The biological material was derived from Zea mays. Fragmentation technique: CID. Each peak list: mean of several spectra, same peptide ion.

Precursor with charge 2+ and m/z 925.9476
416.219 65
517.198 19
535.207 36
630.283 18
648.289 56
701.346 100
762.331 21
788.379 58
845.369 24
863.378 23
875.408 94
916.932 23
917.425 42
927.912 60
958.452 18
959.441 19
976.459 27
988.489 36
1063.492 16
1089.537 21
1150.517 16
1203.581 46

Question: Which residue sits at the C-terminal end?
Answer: Arginine (R)

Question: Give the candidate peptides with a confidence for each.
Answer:
1. EYNQINTLSSPSTPGSR (confident, 99%)

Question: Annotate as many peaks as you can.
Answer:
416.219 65 y(4)
517.198 19 b(4)-H2O
535.207 36 b(4)
630.283 18 b(5)-H2O
648.289 56 b(5)
701.346 100 y(7)
762.331 21 b(6)
788.379 58 y(8)
845.369 24 b(7)-H2O
863.378 23 b(7)
875.408 94 y(9)
916.932 23 precursor-H2O++
917.425 42 precursor-NH3++
927.912 60 ?
958.452 18 b(8)-H2O
959.441 19 b(8)-NH3
976.459 27 b(8)
988.489 36 y(10)
1063.492 16 b(9)
1089.537 21 y(11)
1150.517 16 b(10)
1203.581 46 y(12)